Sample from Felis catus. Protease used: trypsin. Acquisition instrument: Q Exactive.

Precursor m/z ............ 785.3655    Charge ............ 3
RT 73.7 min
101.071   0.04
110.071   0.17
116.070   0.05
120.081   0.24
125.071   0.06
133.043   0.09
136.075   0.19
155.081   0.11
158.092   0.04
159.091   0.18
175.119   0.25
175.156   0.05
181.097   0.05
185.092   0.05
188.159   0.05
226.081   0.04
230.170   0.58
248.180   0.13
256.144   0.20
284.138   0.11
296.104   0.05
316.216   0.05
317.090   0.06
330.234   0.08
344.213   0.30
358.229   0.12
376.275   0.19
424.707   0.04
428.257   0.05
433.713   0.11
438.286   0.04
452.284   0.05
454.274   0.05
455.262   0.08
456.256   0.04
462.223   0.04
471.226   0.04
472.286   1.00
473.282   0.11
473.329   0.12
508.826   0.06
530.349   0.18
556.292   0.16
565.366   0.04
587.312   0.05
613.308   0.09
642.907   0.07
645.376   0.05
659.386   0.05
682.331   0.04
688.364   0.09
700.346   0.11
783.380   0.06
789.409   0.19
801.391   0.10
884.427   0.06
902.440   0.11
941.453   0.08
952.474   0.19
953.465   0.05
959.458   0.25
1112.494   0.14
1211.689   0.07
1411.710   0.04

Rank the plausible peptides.
(tmt)-NPDGSTTGPWC(cam)YTTDPTVR [99%]

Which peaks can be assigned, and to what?
* 133.043 = immonium C(cam)
* 136.075 = immonium Y
* 155.081 = internal GP
* 158.092 = y1-NH3
* 159.091 = immonium W
* 175.119 = y1
* 230.170 = intact tag
* 256.144 = internal PW-CO
* 284.138 = internal PW
* 316.216 = a1
* 344.213 = b1
* 454.274 = y4-H2O
* 455.262 = y4-NH3
* 472.286 = y4
* 556.292 = b3
* 587.312 = y5
* 613.308 = b4
* 682.331 = b5-H2O
* 688.364 = y6
* 700.346 = b5
* 783.380 = b6-H2O
* 789.409 = y7
* 801.391 = b6
* 884.427 = b7-H2O
* 902.440 = b7
* 941.453 = b8-H2O
* 952.474 = y8
* 959.458 = b8
* 1112.494 = y9

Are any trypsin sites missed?
There are none.

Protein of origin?
Prothrombin (F2, A0ABI7XSQ2), residues 160 to 178.

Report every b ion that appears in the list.
b1, b3, b4, b5, b6, b7 and b8.

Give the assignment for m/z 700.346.
The peak at m/z 700.346 is the ion b5, which here means the first 5 residues (NPDGS), charge 1+.